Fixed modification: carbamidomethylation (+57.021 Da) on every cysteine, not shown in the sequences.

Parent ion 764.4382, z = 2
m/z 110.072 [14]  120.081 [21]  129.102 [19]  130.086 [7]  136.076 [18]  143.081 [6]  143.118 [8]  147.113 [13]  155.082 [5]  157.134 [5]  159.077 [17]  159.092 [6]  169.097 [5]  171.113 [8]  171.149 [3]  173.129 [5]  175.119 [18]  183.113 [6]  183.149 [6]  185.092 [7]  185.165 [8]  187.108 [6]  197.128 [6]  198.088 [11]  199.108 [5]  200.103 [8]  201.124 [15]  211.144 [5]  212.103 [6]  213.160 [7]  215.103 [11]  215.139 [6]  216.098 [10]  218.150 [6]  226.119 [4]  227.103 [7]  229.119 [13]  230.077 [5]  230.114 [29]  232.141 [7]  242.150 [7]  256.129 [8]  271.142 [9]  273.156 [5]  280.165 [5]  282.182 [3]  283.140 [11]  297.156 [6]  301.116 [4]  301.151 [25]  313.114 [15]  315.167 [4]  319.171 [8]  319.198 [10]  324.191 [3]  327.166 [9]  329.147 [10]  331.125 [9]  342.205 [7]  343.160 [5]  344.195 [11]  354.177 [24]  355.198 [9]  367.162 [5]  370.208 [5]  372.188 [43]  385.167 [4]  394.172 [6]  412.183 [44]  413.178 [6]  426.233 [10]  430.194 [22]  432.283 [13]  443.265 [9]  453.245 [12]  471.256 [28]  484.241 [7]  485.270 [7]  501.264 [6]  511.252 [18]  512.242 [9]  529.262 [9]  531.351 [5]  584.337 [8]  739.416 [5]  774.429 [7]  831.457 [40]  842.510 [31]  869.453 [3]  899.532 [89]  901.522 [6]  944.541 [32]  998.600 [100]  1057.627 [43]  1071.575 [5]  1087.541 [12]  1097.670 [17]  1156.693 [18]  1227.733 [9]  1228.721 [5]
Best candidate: TGAAAVIIGNEVLTAK
Probability: 99%
Modifications: none
Calculated monoisotopic mass: 1526.8668 Da
Precursor mass error: -3.2 ppm
Backbone bonds with an ion: 13 of 15
Species: Myxococcus xanthus
Precursor neutral mass: 1526.862 Da
Peak identities:
m/z 129.102: y1-H2O
m/z 130.086: y1-NH3
m/z 147.113: y1
m/z 159.077: b2
m/z 200.103: internal-GAA
m/z 201.124: y2-NH3
m/z 212.103: b3-H2O
m/z 218.150: y2
m/z 230.114: b3
m/z 242.150: internal-AAV
m/z 271.142: internal-GAAA
m/z 273.156: a4
m/z 283.140: b4-H2O
m/z 301.116: internal-GNE
m/z 301.151: b4
m/z 319.198: y3
m/z 324.191: internal-EVL-H2O
m/z 342.205: internal-EVL
m/z 343.160: internal-NEV
m/z 344.195: a5
m/z 354.177: b5-H2O
m/z 372.188: b5
m/z 432.283: y4
m/z 453.245: b6-H2O
m/z 471.256: b6
m/z 531.351: y5
m/z 584.337: b7
m/z 774.429: y7
m/z 831.457: y8
m/z 944.541: y9
m/z 1057.627: y10
m/z 1156.693: y11
m/z 1227.733: y12

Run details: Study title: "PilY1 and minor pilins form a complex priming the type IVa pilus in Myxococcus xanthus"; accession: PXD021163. Organism(s): Myxococcus xanthus DK 1622. Sample conditions: strain: DK1622 derivative. Peptides were generated by digestion with trypsin. The peptides were measured on Q Exactive.